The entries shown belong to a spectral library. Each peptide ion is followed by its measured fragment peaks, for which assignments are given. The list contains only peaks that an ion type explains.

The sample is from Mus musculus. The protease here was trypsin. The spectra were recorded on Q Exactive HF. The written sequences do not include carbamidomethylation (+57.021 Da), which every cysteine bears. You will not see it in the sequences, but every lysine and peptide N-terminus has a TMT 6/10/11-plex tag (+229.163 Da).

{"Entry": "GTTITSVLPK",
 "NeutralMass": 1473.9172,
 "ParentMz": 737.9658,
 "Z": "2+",
 "data": [[211.144, 2, "internal-LP"], [230.170, 100, "whole tag"], [287.191, 8, "b_1"], [360.244, 7, "a_2"], [376.275, 32, "y_1"], [388.239, 11, "b_2"], [461.292, 11, "a_3"], [471.276, 3, "b_3-H2O"], [473.328, 96, "y_2"], [489.287, 29, "b_3"], [574.376, 14, "a_4"], [586.411, 14, "y_3"], [602.371, 18, "b_4"], [675.424, 3, "a_5"], [685.409, 5, "b_5-H2O"], [685.482, 2, "y_4"], [703.418, 19, "b_5"], [762.454, 7, "a_6"], [772.439, 14, "b_6-H2O"], [790.450, 31, "b_6"], [861.524, 9, "a_7"], [871.508, 20, "b_7-H2O"], [873.560, 6, "y_6"], [889.519, 18, "b_7"], [1002.603, 12, "b_8"]]}
ID confidence: 99%